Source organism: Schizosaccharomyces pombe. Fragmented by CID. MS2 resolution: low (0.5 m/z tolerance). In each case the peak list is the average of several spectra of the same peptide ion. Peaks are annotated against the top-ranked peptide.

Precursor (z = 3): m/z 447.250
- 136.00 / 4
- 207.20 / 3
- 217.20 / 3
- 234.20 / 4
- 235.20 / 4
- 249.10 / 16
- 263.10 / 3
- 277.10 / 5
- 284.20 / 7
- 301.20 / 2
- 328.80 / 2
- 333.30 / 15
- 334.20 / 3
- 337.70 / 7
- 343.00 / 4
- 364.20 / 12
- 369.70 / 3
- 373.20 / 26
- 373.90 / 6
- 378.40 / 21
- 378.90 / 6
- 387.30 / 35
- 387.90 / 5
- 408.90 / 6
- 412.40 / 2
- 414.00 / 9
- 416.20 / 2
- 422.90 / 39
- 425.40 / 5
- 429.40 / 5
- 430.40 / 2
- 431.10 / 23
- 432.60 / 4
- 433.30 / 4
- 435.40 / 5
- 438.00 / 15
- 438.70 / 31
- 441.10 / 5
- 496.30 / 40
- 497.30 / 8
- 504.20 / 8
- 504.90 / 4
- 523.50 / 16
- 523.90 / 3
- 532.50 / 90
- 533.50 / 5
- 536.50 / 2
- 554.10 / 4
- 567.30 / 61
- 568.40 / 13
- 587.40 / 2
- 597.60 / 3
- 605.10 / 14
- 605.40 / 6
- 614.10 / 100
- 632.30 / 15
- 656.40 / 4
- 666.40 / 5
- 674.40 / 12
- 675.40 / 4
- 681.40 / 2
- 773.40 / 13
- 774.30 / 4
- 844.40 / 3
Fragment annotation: 234.20 is y2, 333.30 is y3, 496.30 is y4, 567.30 is y5, 284.20 is y5^2, 666.40 is y6, 532.50 is y10^2, 614.10 is y11^2, 277.10 is b2, 433.30 is b3, 587.40 is b5, 674.40 is b6, 337.70 is b6^2, 773.40 is b7, 387.30 is b7^2, 844.40 is b8, 422.90 is b8^2, 504.20 is b9^2, 523.50 is y10-H2O^2, 416.20 is b3-NH3, 656.40 is b6-H2O, 378.40 is b7-H2O^2, 414.00 is b8-H2O^2, 249.10 is a2 or y4^2, 136.00 is imm. Y, 497.30 is y4 isotope, 568.40 is y5 isotope, 675.40 is b6 isotope, 774.30 is b7 isotope
Likeliest peptide: LYRPGSVAYVSK
Chance of being right: 99%
Alternative assignments: n/a
PTMs: none
Formula: C62H98N16O17
Matched intensity: 70%
Backbone bonds with an ion: 9 of 11
Protein's organism: Schizosaccharomyces pombe